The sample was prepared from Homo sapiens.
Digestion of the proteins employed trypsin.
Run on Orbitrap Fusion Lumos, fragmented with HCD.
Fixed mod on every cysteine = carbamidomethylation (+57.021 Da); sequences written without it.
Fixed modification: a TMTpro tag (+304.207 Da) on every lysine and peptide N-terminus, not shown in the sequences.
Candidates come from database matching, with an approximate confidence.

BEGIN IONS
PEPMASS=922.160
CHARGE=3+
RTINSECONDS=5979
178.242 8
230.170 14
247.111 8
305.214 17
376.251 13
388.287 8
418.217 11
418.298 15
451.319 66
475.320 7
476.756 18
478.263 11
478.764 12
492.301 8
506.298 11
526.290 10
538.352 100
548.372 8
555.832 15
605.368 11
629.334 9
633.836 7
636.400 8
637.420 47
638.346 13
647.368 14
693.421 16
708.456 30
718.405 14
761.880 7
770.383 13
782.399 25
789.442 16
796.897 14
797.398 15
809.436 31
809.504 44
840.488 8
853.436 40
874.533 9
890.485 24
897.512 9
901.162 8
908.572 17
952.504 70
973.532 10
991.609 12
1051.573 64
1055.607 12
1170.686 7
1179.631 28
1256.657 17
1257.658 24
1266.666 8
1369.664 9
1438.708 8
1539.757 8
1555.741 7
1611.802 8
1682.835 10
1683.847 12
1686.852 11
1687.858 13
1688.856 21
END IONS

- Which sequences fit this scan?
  {"FADGSAVVQSGDTAVM(ox)VTAVSK": "near certain"}

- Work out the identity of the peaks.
  538.35 y2, 952.50 b7, 451.32 y1, 1051.57 b8, 637.42 y3, 809.50 y5, 853.44 b6, 708.46 y4, 1179.63 b9, 782.40 b5, 305.21 whole tag, 908.57 y6, 638.35 b3, 1055.61 y7, 991.61 y7-CH4SO, 1266.67 b10, 1438.71 b12, 1539.76 b13, 247.11 VM(ox) internal

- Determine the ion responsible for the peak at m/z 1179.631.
  What appears at m/z 1179.631 is b9, namely the first 9 residues (FADGSAVVQ), charge 1+.

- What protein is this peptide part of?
  Polyribonucleotide nucleotidyltransferase 1, mitochondrial (PNPT1, Q8TCS8), residues 66 to 87.